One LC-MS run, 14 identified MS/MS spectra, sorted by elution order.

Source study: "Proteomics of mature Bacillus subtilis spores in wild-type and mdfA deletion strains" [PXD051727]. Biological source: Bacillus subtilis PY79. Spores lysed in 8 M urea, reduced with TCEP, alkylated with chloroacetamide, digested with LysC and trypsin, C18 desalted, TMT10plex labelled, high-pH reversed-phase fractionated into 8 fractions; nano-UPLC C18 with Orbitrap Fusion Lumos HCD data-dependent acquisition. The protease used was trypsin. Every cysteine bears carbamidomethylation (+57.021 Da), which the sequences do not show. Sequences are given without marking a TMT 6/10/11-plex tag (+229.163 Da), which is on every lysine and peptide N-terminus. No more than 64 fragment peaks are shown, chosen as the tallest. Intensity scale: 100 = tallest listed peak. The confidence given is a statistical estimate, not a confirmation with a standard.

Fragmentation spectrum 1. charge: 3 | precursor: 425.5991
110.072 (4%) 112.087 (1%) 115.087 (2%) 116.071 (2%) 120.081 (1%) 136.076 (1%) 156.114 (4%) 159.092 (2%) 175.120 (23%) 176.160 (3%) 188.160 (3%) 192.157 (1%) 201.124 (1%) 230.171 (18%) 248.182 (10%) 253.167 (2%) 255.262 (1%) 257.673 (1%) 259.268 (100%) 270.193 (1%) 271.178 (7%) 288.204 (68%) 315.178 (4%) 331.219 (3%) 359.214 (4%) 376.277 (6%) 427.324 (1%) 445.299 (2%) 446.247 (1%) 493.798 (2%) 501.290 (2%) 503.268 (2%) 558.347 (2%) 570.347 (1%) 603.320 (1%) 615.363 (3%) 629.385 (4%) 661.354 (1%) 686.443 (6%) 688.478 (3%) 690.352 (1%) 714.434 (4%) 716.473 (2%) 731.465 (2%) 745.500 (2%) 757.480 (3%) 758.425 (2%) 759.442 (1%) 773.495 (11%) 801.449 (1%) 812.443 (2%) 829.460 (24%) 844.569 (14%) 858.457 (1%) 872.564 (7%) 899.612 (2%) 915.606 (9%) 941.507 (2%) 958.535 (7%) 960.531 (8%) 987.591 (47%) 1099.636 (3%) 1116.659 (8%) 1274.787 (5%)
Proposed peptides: {"EKGVDIR": "98%"}
Theoretical neutral mass: 1273.7760 Da
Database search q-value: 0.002
Organism: Bacillus subtilis
Peak labels: 112.087 imm R-NH3; 175.120 y1; 230.171 whole tag; 270.193 y2-H2O; 271.178 y2-NH3; 288.204 y2; 331.219 a1; 359.214 b1; 629.385 internal KGVD; 688.478 a2; 716.473 b2; 745.500 a3; 773.495 b3; 844.569 a4; 872.564 b4; 987.591 b5; 1274.787 precursor

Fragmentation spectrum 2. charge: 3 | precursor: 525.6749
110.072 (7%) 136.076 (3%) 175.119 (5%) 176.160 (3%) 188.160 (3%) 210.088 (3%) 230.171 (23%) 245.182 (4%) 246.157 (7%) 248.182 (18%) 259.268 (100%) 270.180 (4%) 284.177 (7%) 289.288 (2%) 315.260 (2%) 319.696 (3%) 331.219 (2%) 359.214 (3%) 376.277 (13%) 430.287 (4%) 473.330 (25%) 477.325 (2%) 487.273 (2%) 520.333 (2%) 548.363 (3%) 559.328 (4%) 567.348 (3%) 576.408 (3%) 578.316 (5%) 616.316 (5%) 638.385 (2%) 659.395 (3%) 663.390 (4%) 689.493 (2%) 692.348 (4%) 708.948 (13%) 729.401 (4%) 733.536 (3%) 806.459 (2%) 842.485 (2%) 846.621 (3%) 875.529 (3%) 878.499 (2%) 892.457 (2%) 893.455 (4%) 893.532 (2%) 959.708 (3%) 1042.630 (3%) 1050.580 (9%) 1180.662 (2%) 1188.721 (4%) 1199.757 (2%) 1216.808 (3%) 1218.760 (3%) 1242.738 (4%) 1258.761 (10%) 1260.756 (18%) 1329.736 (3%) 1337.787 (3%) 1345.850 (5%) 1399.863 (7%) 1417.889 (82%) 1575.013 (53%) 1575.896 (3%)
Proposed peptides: {"EQEILKK": "90%"}
Theoretical neutral mass: 1574.0012 Da
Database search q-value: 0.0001
Organism: Bacillus subtilis
Peak labels: 230.171 whole tag; 331.219 a1; 359.214 b1; 376.277 y1; 487.273 b2; 616.316 b3; 729.401 b4; 733.536 y2; 842.485 b5; 846.621 y3; 959.708 y4; 1216.808 y6; 1575.013 precursor

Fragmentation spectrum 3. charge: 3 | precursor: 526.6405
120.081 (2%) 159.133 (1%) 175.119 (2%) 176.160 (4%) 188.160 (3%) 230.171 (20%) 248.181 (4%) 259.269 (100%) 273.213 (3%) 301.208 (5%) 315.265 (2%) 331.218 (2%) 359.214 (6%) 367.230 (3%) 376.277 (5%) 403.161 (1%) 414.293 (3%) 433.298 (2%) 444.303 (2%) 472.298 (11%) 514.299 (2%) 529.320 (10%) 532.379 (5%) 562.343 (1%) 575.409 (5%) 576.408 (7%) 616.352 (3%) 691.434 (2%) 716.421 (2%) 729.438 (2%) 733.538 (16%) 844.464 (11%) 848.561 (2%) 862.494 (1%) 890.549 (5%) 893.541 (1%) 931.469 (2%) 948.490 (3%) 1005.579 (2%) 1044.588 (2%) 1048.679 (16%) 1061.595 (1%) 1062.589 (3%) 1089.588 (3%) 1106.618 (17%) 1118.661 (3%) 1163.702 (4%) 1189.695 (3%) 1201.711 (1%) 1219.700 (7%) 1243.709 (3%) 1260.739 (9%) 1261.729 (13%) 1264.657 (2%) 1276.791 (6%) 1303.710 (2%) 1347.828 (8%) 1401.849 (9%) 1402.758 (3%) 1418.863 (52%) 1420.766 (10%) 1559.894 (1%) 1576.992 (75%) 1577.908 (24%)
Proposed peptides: {"EIPFSNEKR": "90%"}
Theoretical neutral mass: 1576.8979 Da
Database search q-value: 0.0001
Organism: Bacillus subtilis
Peak labels: 120.081 imm F; 175.119 y1; 230.171 whole tag; 331.218 y3++; 359.214 b1; 444.303 a2; 472.298 b2; 532.379 y2; 716.421 b4; 862.494 y5; 1089.588 y7-NH3; 1106.618 y7; 1219.700 y8; 1577.908 precursor

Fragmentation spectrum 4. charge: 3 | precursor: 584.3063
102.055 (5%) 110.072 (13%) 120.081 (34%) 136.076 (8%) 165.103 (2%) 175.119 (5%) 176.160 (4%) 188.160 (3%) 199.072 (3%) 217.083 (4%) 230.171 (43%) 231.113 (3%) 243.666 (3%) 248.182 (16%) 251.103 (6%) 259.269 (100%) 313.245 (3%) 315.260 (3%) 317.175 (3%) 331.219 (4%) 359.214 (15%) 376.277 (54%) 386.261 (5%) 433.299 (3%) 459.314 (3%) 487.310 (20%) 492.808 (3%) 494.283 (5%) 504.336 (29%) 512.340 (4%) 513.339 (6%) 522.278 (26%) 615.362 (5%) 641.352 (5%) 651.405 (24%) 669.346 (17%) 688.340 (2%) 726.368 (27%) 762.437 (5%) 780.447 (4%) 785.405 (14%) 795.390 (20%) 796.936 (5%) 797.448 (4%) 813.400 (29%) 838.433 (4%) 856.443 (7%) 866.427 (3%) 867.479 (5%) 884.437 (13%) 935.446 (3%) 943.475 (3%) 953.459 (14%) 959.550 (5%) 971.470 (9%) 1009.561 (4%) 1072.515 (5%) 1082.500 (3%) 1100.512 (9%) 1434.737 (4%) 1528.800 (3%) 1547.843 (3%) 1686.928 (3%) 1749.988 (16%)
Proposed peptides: {"EYFGSASEFQK": "99%"}
Theoretical neutral mass: 1749.8979 Da
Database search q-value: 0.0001
Organism: Bacillus subtilis
Peak labels: 102.055 imm E; 120.081 imm F; 136.076 imm Y; 199.072 internal SE-H2O; 217.083 internal SE; 230.171 whole tag; 331.219 a1; 359.214 b1; 376.277 y1; 487.310 y2-NH3; 494.283 a2; 504.336 y2; 522.278 b2; 641.352 a3; 651.405 y3; 669.346 b3; 688.340 y10-NH3++; 726.368 b4; 762.437 y4-H2O; 780.447 y4; 785.405 a5; 795.390 b5-H2O; 813.400 b5; 856.443 a6; 866.427 b6-H2O; 867.479 y5; 884.437 b6; 943.475 a7; 953.459 b7-H2O; 971.470 b7; 1072.515 a8; 1082.500 b8-H2O; 1100.512 b8

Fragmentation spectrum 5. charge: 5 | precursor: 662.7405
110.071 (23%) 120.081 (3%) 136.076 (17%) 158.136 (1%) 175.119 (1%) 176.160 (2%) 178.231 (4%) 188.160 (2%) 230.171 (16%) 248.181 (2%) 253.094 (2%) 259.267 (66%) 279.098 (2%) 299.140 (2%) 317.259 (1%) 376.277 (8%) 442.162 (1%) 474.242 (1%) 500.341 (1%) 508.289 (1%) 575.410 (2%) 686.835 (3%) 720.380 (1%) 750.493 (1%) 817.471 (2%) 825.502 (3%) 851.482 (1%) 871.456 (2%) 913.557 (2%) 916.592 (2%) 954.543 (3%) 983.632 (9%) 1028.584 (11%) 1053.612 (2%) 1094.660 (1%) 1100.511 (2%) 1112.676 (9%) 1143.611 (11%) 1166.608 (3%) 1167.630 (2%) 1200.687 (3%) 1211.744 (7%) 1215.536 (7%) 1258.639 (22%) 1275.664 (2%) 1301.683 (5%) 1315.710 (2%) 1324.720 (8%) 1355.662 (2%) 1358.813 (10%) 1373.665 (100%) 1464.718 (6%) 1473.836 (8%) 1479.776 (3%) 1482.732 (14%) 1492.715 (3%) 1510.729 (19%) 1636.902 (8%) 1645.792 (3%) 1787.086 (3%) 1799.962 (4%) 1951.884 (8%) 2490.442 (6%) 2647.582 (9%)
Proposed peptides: {"KYYDDDDHYYDFVESYKK": "99%"}
Theoretical neutral mass: 3308.6689 Da
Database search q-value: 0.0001
Organism: Bacillus subtilis
Peak labels: 110.071 imm H; 120.081 imm F; 136.076 imm Y; 230.171 whole tag; 253.094 internal DH; 279.098 internal YD; 376.277 y1; 442.162 internal YYD; 750.493 b2; 913.557 b3; 983.632 y4; 1028.584 b4; 1094.660 y5-H2O; 1112.676 y5; 1143.611 b5; 1211.744 y6; 1258.639 b6; 1355.662 b7-H2O; 1358.813 y7; 1373.665 b7; 1473.836 y8; 1482.732 a8; 1492.715 b8-H2O; 1510.729 b8; 1636.902 y9; 1799.962 y10; 1951.884 b11

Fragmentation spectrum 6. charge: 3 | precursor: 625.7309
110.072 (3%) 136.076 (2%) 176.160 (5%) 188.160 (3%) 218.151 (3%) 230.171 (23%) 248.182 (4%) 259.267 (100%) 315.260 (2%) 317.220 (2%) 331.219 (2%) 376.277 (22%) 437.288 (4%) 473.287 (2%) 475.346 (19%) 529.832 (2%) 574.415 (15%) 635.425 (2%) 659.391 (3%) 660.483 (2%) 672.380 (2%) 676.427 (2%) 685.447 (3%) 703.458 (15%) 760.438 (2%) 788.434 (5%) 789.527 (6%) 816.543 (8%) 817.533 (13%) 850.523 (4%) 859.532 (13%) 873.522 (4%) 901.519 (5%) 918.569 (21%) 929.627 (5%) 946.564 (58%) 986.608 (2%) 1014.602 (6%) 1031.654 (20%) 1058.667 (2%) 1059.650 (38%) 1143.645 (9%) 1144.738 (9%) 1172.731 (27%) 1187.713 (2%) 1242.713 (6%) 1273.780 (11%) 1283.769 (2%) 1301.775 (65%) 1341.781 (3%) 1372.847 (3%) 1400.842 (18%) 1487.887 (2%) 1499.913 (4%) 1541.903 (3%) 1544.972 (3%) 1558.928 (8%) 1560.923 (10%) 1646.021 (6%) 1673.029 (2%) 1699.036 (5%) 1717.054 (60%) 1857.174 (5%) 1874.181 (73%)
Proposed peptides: {"TKEELLEVVK": "99%"}
Theoretical neutral mass: 1874.1697 Da
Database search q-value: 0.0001
Organism: Bacillus subtilis
Peak labels: 230.171 whole tag; 331.219 b1; 376.277 y1; 475.346 y2; 574.415 y3; 660.483 a2; 685.447 y4-H2O; 703.458 y4; 789.527 a3; 816.543 y5; 918.569 a4; 929.627 y6; 946.564 b4; 1031.654 a5; 1058.667 y7; 1059.650 b5; 1144.738 a6; 1172.731 b6; 1187.713 y8; 1273.780 a7; 1283.769 b7-H2O; 1301.775 b7; 1372.847 a8; 1400.842 b8; 1499.913 b9; 1544.972 y9

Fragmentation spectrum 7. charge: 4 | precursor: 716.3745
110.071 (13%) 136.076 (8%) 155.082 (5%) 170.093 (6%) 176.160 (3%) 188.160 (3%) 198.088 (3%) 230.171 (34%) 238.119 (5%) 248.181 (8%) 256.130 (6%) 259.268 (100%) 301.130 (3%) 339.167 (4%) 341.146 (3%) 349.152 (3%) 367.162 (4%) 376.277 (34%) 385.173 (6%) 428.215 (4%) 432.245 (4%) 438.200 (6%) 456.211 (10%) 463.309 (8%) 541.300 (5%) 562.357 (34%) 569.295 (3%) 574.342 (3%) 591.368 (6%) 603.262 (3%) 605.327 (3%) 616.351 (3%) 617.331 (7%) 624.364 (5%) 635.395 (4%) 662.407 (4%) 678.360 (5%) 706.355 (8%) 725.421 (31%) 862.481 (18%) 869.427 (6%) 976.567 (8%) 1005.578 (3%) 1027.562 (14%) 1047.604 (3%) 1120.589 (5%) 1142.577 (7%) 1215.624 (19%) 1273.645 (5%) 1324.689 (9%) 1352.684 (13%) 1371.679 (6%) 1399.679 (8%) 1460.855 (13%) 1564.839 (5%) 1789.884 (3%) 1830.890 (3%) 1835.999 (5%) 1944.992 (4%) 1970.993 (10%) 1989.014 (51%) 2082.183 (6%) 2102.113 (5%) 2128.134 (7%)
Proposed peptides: {"EGISHSFIDHVLSEQEYAQSK": "90%"}
Theoretical neutral mass: 2861.4601 Da
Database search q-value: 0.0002
Organism: Bacillus subtilis
Peak labels: 110.071 imm H; 136.076 imm Y; 230.171 whole tag; 376.277 y1; 463.309 y2; 574.342 y3-NH3; 591.368 y3; 616.351 b4; 662.407 y4; 1215.624 b9; 1324.689 a10; 1352.684 b10; 1564.839 b12

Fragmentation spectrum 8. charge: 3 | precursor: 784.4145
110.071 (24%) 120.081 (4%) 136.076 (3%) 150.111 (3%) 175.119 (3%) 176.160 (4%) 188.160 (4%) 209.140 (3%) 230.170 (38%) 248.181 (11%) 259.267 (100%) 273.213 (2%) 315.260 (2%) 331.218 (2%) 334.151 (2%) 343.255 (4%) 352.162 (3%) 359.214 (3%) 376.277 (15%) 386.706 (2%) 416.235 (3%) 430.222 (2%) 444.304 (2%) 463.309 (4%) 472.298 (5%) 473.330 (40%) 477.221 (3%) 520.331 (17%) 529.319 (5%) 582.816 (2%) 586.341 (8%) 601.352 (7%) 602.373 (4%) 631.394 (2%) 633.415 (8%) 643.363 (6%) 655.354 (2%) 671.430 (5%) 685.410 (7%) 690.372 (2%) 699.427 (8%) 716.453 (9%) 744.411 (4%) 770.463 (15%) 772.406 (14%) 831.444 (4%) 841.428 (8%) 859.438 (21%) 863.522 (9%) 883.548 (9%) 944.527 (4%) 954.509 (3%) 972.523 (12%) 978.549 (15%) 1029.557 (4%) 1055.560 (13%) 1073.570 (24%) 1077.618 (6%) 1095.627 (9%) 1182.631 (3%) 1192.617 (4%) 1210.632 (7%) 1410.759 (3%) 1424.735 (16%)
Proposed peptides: {"EGLNESITHVDFM[+15.9949]IGSK": "99%"}
Theoretical neutral mass: 2350.2244 Da
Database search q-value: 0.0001
Organism: Bacillus subtilis
Peak labels: 110.071 imm H; 120.081 imm F; 230.170 whole tag; 331.218 a1; 352.162 internal HVD; 359.214 b1; 376.277 y1; 416.235 b2; 463.309 y2; 520.331 y3; 529.319 b3; 633.415 y4; 643.363 b4; 655.354 b10++; 690.372 y10++; 716.453 y5-CH4SO; 744.411 a5; 772.406 b5; 831.444 a6; 841.428 b6-H2O; 859.438 b6; 863.522 y6-CH4SO; 944.527 a7; 954.509 b7-H2O; 972.523 b7; 978.549 y7-CH4SO; 1055.560 b8-H2O; 1073.570 b8; 1077.618 y8-CH4SO; 1182.631 a9; 1192.617 b9-H2O; 1210.632 b9; 1424.735 b11

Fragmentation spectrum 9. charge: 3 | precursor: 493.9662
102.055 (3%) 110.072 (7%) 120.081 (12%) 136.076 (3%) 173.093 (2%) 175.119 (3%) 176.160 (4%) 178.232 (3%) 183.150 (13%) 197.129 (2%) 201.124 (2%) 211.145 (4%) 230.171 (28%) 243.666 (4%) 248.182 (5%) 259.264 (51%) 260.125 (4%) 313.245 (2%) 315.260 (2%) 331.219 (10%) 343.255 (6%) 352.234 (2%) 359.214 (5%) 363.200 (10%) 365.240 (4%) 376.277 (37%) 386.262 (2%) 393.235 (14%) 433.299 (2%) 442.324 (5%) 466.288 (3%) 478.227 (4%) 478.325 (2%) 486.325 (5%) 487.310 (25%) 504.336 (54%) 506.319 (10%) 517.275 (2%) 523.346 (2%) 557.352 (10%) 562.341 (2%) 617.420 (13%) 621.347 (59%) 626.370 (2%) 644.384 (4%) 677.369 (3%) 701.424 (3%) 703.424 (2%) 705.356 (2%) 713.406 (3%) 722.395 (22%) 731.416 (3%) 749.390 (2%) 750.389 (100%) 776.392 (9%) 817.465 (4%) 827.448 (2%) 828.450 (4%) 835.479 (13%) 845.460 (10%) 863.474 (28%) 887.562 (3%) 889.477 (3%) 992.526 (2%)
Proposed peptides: {"YIDELIQK": "99%"}
Theoretical neutral mass: 1478.8750 Da
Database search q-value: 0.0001
Organism: Bacillus subtilis
Peak labels: 102.055 imm E; 136.076 imm Y; 230.171 whole tag; 365.240 a1; 376.277 y1; 393.235 b1; 478.325 a2; 486.325 y2-H2O; 487.310 y2-NH3; 504.336 y2; 506.319 b2; 617.420 y3; 621.347 b3; 722.395 a4; 750.389 b4; 835.479 a5; 845.460 b5-H2O; 863.474 b5

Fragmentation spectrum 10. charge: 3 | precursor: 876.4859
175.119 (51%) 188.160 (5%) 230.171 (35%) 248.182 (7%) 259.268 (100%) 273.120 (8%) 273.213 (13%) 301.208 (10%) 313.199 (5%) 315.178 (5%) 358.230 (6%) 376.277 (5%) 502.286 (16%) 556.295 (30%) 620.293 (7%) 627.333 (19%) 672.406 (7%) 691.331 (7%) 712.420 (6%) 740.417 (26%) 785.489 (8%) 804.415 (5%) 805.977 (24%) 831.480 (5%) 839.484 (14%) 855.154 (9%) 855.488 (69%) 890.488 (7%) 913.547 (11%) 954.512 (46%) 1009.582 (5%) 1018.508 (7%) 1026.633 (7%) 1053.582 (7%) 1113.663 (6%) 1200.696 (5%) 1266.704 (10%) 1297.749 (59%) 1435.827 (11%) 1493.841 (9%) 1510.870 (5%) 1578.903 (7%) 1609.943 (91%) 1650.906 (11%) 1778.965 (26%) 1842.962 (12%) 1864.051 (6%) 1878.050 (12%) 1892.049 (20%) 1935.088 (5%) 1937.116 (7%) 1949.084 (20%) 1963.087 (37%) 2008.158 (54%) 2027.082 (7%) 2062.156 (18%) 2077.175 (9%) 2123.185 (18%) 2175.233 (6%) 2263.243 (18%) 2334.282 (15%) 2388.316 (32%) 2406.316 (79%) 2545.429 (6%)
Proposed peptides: {"AGM[+15.9949]DALVDVGRPSSIQLAVLVDR": "99%"}
Theoretical neutral mass: 2626.4315 Da
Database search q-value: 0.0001
Organism: Bacillus subtilis
Peak labels: 175.119 y1; 230.171 whole tag; 273.120 y2-NH3; 273.213 a1; 301.208 b1; 313.199 internal VGR; 358.230 b2; 556.295 b4-CH4SO; 620.293 b4; 627.333 b5-CH4SO; 672.406 y6; 691.331 b5; 740.417 b6-CH4SO; 785.489 y7; 804.415 b6; 839.484 b7-CH4SO; 855.154 precursor-CH4SO+++; 913.547 y8; 954.512 b8-CH4SO; 1018.508 b8; 1026.633 y9; 1053.582 y20-NH3++; 1113.663 y10; 1200.696 y11; 1266.704 b11-CH4SO; 1297.749 y12; 1493.841 y14-NH3; 1510.870 y14; 1609.943 y15; 1650.906 b15-CH4SO; 1778.965 b16-CH4SO; 1842.962 b16; 1892.049 b17-CH4SO; 1937.116 y18; 1963.087 b18-CH4SO; 2008.158 y19; 2027.082 b18; 2062.156 b19-CH4SO; 2123.185 y20; 2175.233 b20-CH4SO; 2263.243 y22-CH4SO

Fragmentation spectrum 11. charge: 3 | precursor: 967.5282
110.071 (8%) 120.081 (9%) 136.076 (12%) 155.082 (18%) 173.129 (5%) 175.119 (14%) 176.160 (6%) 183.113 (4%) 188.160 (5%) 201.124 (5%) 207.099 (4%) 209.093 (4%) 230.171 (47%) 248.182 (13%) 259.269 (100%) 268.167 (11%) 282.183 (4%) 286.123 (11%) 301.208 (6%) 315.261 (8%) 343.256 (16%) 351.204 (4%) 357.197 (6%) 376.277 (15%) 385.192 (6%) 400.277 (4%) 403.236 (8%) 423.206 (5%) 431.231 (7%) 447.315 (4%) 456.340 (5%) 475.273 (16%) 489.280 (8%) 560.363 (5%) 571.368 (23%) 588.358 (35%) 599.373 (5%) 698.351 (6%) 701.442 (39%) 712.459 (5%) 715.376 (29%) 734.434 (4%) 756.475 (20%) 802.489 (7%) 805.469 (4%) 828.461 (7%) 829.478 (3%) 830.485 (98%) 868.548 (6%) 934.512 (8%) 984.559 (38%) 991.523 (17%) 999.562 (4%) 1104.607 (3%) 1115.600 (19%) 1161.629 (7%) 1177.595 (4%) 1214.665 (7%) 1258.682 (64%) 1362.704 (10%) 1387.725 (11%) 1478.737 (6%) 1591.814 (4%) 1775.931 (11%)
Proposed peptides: {"SSAILEPGMVVTVEPGIYIPETGGVR": "99%"}
Theoretical neutral mass: 2899.5568 Da
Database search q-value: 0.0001
Organism: Bacillus subtilis
Peak labels: 136.076 imm Y; 155.082 internal PG; 173.129 internal VT-CO; 175.119 y1; 183.113 internal VT-H2O; 201.124 internal VT; 230.171 whole tag; 268.167 internal PGI; 286.123 internal PGM; 385.192 internal PGMV; 431.231 internal MVVT; 475.273 b3; 489.280 y5; 560.363 a4; 588.358 b4; 698.351 y7-NH3; 701.442 b5; 715.376 y7; 802.489 a6; 828.461 y8; 830.485 b6; 984.559 b8; 991.523 y9; 1104.607 y10; 1115.600 b9; 1161.629 y11; 1214.665 b10; 1258.682 y12; 1387.725 y13
Apparently also in the isolation window: LLDYAEAGDNIGALLR (2+, m/z 967.03): 456.340 b2; 571.368 b3; 734.434 b4; 756.475 y7; 805.469 b5; 934.512 b6; 999.562 y10; 1177.595 b9; 1362.704 y13

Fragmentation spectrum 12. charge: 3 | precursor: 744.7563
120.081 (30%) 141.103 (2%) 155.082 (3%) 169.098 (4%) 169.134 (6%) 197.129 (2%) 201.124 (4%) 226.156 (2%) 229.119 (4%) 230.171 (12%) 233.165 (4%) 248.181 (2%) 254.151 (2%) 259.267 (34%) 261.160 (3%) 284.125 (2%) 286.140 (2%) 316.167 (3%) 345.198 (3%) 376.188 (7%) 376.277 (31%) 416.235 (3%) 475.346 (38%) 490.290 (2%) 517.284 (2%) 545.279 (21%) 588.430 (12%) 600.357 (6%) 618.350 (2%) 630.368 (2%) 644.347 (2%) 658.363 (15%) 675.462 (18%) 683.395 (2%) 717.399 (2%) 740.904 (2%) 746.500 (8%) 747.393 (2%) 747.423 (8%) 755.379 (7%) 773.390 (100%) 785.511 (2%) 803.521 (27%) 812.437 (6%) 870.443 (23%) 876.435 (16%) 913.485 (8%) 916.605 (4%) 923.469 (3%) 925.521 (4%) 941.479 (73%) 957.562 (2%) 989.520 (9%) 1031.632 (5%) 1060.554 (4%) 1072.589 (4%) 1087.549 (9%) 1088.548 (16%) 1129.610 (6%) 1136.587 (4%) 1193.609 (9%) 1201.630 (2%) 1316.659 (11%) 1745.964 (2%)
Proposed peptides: {"DAEIDPAFLDIGASLVK": "99%"}
Theoretical neutral mass: 2231.2455 Da
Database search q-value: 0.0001
Organism: Bacillus subtilis
Peak labels: 120.081 imm F; 141.103 internal PA-CO; 169.098 internal PA; 201.124 internal SL; 229.119 internal ID; 230.171 whole tag; 233.165 internal FL-CO; 261.160 internal FL; 284.125 internal DPA; 286.140 internal DIG; 316.167 internal PAF; 345.198 b1; 376.188 internal FLD; 376.277 y1; 416.235 b2; 475.346 y2; 517.284 a3; 545.279 b3; 588.430 y3; 630.368 a4; 658.363 b4; 675.462 y4; 746.500 y5; 755.379 b5-H2O; 773.390 b5; 785.511 y6-H2O; 803.521 y6; 870.443 b6; 913.485 a7; 916.605 y7; 923.469 b7-H2O; 941.479 b7; 1031.632 y8; 1060.554 a8; 1088.548 b8; 1201.630 b9; 1316.659 b10

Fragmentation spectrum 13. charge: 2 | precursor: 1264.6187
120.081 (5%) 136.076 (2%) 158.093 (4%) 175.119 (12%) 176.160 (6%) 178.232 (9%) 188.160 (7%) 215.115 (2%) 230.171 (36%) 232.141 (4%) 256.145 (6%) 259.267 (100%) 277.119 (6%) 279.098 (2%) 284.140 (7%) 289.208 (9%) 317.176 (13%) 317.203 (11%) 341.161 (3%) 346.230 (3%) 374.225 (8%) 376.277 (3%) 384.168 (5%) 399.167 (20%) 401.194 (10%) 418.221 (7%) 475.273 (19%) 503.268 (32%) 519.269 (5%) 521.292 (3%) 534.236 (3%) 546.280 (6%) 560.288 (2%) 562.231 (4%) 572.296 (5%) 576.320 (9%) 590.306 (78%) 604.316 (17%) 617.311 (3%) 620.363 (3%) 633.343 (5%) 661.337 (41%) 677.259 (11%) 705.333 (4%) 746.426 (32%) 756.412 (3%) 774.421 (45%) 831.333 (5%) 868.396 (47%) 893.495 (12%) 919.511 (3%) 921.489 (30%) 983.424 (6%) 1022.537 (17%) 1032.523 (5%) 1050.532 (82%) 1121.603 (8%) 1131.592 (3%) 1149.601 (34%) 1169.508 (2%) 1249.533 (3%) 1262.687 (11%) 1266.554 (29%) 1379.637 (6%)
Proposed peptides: {"SGETGLFEVIPWDYDATWGR": "99%"}
Theoretical neutral mass: 2527.2222 Da
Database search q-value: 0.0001
Organism: Bacillus subtilis
Peak labels: 120.081 imm F; 136.076 imm Y; 158.093 y1-NH3; 175.119 y1; 215.115 y2-NH3; 230.171 whole tag; 232.141 y2; 256.145 internal PW-CO; 277.119 internal FE; 279.098 internal DY; 284.140 internal PW; 289.208 a1; 317.203 b1; 346.230 a2; 374.225 b2; 399.167 internal PWD; 401.194 y3-NH3; 418.221 y3; 475.273 a3; 503.268 b3; 519.269 y4; 562.231 internal PWDY; 572.296 y5-H2O; 576.320 a4; 590.306 y5; 604.316 b4; 633.343 a5; 661.337 b5; 677.259 internal PWDYD; 705.333 y6; 746.426 a6; 756.412 b6-H2O; 774.421 b6; 868.396 y7; 893.495 a7; 921.489 b7; 983.424 y8; 1022.537 a8; 1032.523 b8-H2O; 1050.532 b8; 1121.603 a9; 1131.592 b9-H2O; 1149.601 b9; 1169.508 y9; 1249.533 y10-NH3; 1262.687 b10; 1266.554 y10; 1379.637 y11

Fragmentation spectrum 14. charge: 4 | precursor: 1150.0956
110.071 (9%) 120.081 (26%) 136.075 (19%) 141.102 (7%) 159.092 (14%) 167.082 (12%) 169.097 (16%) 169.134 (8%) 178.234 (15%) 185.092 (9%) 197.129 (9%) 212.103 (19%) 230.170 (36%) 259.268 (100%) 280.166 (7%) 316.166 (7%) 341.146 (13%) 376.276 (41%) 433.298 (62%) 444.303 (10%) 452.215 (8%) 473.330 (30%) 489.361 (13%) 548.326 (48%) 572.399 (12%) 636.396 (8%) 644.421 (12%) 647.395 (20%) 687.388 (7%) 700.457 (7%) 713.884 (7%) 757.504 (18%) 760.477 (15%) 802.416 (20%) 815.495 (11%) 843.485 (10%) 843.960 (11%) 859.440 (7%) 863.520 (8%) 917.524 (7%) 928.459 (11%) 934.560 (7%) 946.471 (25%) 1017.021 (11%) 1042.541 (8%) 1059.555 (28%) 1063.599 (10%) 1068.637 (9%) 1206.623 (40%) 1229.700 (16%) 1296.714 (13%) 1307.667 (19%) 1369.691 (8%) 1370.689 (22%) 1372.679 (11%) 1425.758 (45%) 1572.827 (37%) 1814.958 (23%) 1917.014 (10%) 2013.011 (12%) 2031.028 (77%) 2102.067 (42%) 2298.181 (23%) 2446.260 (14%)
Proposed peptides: {"RSEQLPGVAEEFLETDAPVFWAQQGLVNEEAYQM[+15.9949]LK": "90%"}
Theoretical neutral mass: 4596.3252 Da
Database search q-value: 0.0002
Organism: Bacillus subtilis
Peak labels: 120.081 imm F; 136.075 imm Y; 159.092 imm W; 230.170 whole tag; 376.276 y1; 489.361 y2; 572.399 y3-CH4SO; 636.396 y3; 700.457 y4-CH4SO; 815.495 a5; 843.485 b5; 863.520 y5-CH4SO; 934.560 y6-CH4SO; 1063.599 y7-CH4SO; 1296.714 b10; 1307.667 b21-NH3++; 1370.689 y9; 1425.758 b11; 1572.827 b12; 1814.958 b14; 2013.011 b16-H2O; 2031.028 b16; 2102.067 b17; 2298.181 b19